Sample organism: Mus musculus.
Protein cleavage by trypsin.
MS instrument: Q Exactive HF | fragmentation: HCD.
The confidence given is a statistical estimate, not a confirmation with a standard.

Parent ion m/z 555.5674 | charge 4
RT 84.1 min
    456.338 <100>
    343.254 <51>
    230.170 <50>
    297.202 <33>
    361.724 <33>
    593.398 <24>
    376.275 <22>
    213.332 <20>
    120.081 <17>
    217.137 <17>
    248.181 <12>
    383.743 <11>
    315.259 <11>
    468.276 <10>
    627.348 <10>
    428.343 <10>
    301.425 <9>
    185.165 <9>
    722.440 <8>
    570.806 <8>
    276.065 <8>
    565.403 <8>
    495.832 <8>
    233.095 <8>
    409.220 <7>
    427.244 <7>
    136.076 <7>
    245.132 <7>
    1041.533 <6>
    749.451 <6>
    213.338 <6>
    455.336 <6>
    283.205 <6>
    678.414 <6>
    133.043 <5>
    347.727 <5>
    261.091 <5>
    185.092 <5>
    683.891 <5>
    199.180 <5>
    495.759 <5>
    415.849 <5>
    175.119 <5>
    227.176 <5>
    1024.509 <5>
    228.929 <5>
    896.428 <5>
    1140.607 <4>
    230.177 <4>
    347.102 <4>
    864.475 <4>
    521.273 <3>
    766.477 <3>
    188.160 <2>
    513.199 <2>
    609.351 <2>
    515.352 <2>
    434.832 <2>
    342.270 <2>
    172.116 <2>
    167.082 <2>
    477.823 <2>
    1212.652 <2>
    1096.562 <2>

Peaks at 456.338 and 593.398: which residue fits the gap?
The separation is 137.060, consistent with histidine (H) at residue mass 137.059.

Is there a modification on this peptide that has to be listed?
Yes, it bears a TMT 6/10/11-plex tag on the N-terminus, carbamidomethylation on C9 and a TMT 6/10/11-plex tag on K14.

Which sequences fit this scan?
1. [TMT6plex]-LLHEMILVC[Carbamidomethyl]DAYRK[TMT6plex] | very high, 99%

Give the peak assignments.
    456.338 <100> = b2
    343.254 <51> = b1
    230.170 <50> = cleaved tag
    297.202 <33> = b3 2+
    361.724 <33> = b4 2+
    593.398 <24> = b3
    376.275 <22> = y1
    213.332 <20> = n/a
    120.081 <17> = n/a
    217.137 <17> = MI-CO internal
    248.181 <12> = n/a
    383.743 <11> = y4 2+
    315.259 <11> = a1
    468.276 <10> = n/a
    627.348 <10> = y8 2+
    428.343 <10> = a2
    301.425 <9> = n/a
    185.165 <9> = n/a
    722.440 <8> = b4
    570.806 <8> = y7 2+
    276.065 <8> = C[Carbamidomethyl]D internal
    565.403 <8> = a3
    495.832 <8> = n/a
    233.095 <8> = EM-CO internal
    409.220 <7> = n/a
    427.244 <7> = b5 2+
    136.076 <7> = imm(Y)
    245.132 <7> = MI internal
    1041.533 <6> = y6
    749.451 <6> = y4-NH3
    213.338 <6> = n/a
    455.336 <6> = n/a
    283.205 <6> = n/a
    678.414 <6> = y3-NH3
    133.043 <5> = imm(C(cam))
    347.727 <5> = n/a
    261.091 <5> = EM internal
    185.092 <5> = n/a
    683.891 <5> = y9 2+
    199.180 <5> = IL-CO internal
    495.759 <5> = n/a
    415.849 <5> = n/a
    175.119 <5> = n/a
    227.176 <5> = IL internal
    1024.509 <5> = y6-NH3
    228.929 <5> = n/a
    896.428 <5> = n/a
    1140.607 <4> = y7
    230.177 <4> = n/a
    347.102 <4> = C[Carbamidomethyl]DA internal
    864.475 <4> = y5-NH3
    521.273 <3> = y6 2+
    766.477 <3> = y4
    188.160 <2> = n/a
    513.199 <2> = n/a
    609.351 <2> = n/a
    515.352 <2> = y2-NH3
    434.832 <2> = n/a
    342.270 <2> = n/a
    172.116 <2> = n/a
    167.082 <2> = n/a
    477.823 <2> = n/a
    1212.652 <2> = n/a
    1096.562 <2> = n/a